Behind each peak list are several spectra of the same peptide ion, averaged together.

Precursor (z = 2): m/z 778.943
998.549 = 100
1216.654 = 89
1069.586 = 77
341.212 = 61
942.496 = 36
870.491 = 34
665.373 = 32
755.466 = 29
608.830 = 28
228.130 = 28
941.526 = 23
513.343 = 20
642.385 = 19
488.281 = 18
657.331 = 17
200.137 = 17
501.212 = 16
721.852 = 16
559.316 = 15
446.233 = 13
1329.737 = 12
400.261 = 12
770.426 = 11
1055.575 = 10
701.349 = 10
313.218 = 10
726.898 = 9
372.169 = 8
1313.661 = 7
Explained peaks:
998.549 y9
1216.654 y11
1069.586 y10
341.212 b3
870.491 y7
665.373 y12^2+
755.466 y6
608.830 y11^2+
228.130 b2
941.526 y8
513.343 y4
642.385 y5
488.281 b4
200.137 a2
559.316 b5
1329.737 y12
400.261 y3
770.426 p-NH3^2+
313.218 a3
Likeliest peptide: NLIFAGADLEIRPK
Reliability: near certain, 99%
Competing matches: none close
Stretches of unproven order: N1-L2, R12-K14

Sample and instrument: Organism: Zea mays. MS/MS fragmentation: CID.